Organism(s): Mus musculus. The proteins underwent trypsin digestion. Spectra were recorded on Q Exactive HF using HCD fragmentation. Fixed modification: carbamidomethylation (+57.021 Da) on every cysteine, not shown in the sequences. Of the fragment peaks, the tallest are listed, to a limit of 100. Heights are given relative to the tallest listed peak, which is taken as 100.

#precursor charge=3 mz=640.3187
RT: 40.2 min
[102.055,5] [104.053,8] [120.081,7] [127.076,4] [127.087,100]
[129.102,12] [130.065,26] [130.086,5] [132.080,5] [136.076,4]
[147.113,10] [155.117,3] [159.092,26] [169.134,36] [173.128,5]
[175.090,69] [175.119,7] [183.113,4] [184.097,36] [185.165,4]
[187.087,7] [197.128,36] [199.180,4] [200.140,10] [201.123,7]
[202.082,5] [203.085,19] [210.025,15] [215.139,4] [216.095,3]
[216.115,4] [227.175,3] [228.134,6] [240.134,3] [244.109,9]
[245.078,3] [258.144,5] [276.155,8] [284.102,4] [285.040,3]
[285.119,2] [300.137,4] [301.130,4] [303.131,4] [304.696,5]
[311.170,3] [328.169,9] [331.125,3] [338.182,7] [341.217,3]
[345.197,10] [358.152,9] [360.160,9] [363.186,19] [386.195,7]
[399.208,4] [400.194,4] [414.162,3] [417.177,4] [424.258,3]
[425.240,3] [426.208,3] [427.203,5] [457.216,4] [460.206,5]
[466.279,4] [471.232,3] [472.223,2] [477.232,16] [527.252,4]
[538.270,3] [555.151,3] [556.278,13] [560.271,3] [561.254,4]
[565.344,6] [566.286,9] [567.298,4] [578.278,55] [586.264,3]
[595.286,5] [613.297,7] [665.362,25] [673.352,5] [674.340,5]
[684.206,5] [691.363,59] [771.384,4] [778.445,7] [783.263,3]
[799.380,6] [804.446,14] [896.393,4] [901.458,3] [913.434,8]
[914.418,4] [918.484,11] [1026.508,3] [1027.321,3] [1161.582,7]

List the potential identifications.
AMPVMK(succ)GWNILTNSEK
Assignment confidence: 0.90

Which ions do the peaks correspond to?
102.055 -> immonium E, 104.053 -> immonium M, 129.102 -> y1-18, 130.086 -> y1-17, 147.113 -> y1, 159.092 -> immonium W, 175.090 -> a2, 203.085 -> b2, 258.144 -> y2-18, 276.155 -> y2, 285.119 -> int TNS-18, 300.137 -> b3, 303.131 -> int TNS, 328.169 -> int MPV, 331.125 -> int NSE, 341.217 -> int NIL, 358.152 -> int GWN, 363.186 -> y3, 399.208 -> b4, 417.177 -> int MK(succ)G, 460.206 -> y4-17, 471.232 -> int GWNI, 477.232 -> y4, 556.278 -> int PVMK(succ), 560.271 -> y5-18, 561.254 -> y5-17, 578.278 -> y5, 586.264 -> int K(succ)GWN, 613.297 -> int PVMK(succ)G, 673.352 -> y6-18, 674.340 -> y6-17, 691.363 -> y6, 799.380 -> int PVMK(succ)GW, 804.446 -> y7, 901.458 -> y8-17, 918.484 -> y8, 1161.582 -> y10

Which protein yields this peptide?
NADH-ubiquinone oxidoreductase 75 kDa subunit, mitochondrial (Ndufs1, Q91VD9), residues 93 to 108.

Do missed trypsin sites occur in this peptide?
None present.

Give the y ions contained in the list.
y1, y2, y3, y4, y5, y6, y7, y8 and y10.